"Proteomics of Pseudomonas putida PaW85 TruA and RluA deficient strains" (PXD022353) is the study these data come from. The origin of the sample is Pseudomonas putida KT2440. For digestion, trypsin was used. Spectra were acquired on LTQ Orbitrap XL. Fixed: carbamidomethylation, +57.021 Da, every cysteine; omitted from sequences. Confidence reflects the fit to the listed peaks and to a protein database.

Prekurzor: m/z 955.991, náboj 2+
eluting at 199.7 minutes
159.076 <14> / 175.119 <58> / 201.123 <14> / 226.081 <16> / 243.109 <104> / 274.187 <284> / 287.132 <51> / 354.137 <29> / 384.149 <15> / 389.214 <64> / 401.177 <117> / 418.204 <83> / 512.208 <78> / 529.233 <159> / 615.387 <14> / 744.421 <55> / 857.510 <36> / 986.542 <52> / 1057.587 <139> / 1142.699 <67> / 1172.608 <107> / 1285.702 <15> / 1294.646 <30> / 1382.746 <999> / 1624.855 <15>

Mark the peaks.
y1 +R 175.119
y2 +V 274.187
y3 +D 389.214
y5 +LL 615.387
y6 +E 744.421
y7 +I 857.510
y8 +E 986.542
y9 +A 1057.587
y10 +D 1172.608
y11 +L 1285.702
y12 +P 1382.746
y14 +NQ 1624.855
b2 +SA 159.076
b3 +Q 287.132
b4 +N 401.177
b5 +Q 529.233
b4-NH3 384.149
b5-NH3 512.208
internal QN 243.109

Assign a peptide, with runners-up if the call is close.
{"SAQNQPLDAEIELLDVR": "99%"}

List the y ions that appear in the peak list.
y1, y2, y3, y5, y6, y7, y8, y9, y10, y11, y12 and y14.

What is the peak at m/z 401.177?
It is b4 at m/z 401.177: the first 4 residues (SAQN), charge 1+.